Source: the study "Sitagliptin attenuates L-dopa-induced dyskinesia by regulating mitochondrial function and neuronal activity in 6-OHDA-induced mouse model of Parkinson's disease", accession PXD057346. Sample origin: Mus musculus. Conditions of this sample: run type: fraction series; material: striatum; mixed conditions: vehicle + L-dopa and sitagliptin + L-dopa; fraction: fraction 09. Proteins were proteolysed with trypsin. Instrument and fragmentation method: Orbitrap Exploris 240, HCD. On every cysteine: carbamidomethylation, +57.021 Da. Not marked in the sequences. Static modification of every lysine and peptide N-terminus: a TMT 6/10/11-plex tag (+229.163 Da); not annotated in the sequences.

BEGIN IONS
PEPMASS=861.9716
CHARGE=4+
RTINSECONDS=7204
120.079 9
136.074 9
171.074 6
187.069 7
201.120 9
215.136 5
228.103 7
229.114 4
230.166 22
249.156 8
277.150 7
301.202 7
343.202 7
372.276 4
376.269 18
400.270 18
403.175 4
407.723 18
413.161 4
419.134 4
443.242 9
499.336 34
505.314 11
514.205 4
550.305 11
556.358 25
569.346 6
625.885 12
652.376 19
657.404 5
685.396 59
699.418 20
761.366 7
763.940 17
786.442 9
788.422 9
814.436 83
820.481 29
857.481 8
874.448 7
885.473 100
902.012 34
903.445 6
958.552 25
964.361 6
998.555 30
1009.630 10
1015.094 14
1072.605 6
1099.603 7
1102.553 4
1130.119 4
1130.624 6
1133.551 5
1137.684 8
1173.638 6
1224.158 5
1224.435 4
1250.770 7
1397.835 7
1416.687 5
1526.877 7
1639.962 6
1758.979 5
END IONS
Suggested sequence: AVVGEEALTSDDLLYLEFLQKFEK [very strong]
Mods: only the fixed ones
Formula: C151[13C]12H257N30[15N]3O47
Theoretical neutral mass: 3443.9048 Da
Mass error: -13.8 ppm
Matched intensity: 86%
Bond coverage: 23 of 23
Protein match: V-type proton ATPase subunit B, brain isoform (Atp6v1b2, P62814)
Order taken from the database: none
What each peak is:
y1	376.269
y2	505.314
y3	652.376
y4	1009.630
y5	1137.684
y5²⁺	569.346
y6	1250.770
y6²⁺	625.885
y7	1397.835
y7²⁺	699.418
y8	1526.877
y8²⁺	763.940
y9	1639.962
y9²⁺	820.481
y10²⁺	902.012
y11²⁺	958.552
y12²⁺	1015.094
y13²⁺	1072.605
y14²⁺	1130.119
y15²⁺	1173.638
y16²⁺	1224.158
b1	301.202
b2	400.270
b3	499.336
b4	556.358
b5	685.396
b6	814.436
b7	885.473
b8	998.555
b9	1099.603
b12	1416.687
a2	372.276
a5	657.404
a6	786.442
a7	857.481
int GE	187.069
int DL-CO	201.120
int LT	215.136
int DL	229.114
int LY-CO	249.156
int LY	277.150
int TSDD	419.134
imm F	120.079
imm Y	136.074
whole tag	230.166
y14²⁺ iso1	1130.624